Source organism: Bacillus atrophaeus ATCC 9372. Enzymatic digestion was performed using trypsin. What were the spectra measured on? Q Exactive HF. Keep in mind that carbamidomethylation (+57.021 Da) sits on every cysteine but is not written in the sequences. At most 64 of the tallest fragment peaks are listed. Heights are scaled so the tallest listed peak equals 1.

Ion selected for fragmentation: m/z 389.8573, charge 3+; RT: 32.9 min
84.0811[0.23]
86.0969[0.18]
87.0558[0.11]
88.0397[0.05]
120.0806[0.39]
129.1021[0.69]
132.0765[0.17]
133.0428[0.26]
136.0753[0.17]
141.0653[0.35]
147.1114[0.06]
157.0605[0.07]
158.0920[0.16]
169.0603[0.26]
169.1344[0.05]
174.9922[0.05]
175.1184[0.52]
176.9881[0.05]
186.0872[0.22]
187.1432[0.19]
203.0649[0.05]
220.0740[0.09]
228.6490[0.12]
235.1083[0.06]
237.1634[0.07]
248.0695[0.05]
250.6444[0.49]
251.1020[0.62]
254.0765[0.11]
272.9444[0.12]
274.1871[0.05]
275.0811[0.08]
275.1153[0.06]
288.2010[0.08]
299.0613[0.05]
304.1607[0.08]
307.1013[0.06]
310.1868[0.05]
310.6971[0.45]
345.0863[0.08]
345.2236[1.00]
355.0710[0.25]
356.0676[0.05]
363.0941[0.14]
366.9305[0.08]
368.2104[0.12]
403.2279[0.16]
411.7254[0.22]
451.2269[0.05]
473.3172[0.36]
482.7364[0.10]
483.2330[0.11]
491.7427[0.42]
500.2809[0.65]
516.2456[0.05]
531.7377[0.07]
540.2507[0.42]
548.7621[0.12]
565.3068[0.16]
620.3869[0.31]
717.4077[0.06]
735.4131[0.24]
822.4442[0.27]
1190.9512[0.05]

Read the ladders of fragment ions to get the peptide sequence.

The 3+ precursor ion, m/z 389.8573, has neutral mass 1166.550 Da.

y series read C-terminus first; origin at water plus a proton (19.018):
y1 175.1184: +156.1006 = R
y2 288.2010: +113.0826 = L/I
y3 345.2236: +57.0226 = G
y4 473.3172: +128.0936 = K
y5 620.3869: +147.0697 = F
y6 735.4131: +115.0262 = D
y7 822.4442: +87.0311 = S
Delta (MH+ - last y): 345.11 = an unresolved gap

These steps get as far as [gap 345.11]SDFKGLR, leaving the gaps open. I and L are not distinguished.

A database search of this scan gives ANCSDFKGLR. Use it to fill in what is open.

- ANC(cam): calculated 345.111, observed 345.11
Whole peptide: calculated 1166.550 Da, measured 1166.550.

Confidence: high
Ions assigned: 175.12 (y1) | 288.20 (y2) | 345.22 (y3) | 473.32 (y4) | 237.16 (y4^2) | 620.39 (y5) | 310.70 (y5^2) | 735.41 (y6) | 368.21 (y6^2) | 822.44 (y7) | 411.73 (y7^2) | 491.74 (y8^2) | 548.76 (y9^2) | 186.09 (b2) | 228.65 (y4-NH3^2) | 717.41 (y6-H2O) | 482.74 (y8-H2O^2) | 483.23 (y8-NH3^2) | 540.25 (y9-NH3^2) | 169.06 (b2-NH3) | 158.09 (a2) | 203.06 (int(SD)) | 220.07 (int(CS-CO)) | 248.07 (int(CS)) | 275.08 (int(NC)) | 345.09 (int(CSD-H2O)) | 363.09 (int(CSD)) | 84.08 (immonium K-NH3) | 86.10 (immonium L/I) | 87.06 (immonium N) | 88.04 (immonium D) | 120.08 (immonium F) | 133.04 (immonium C(cam))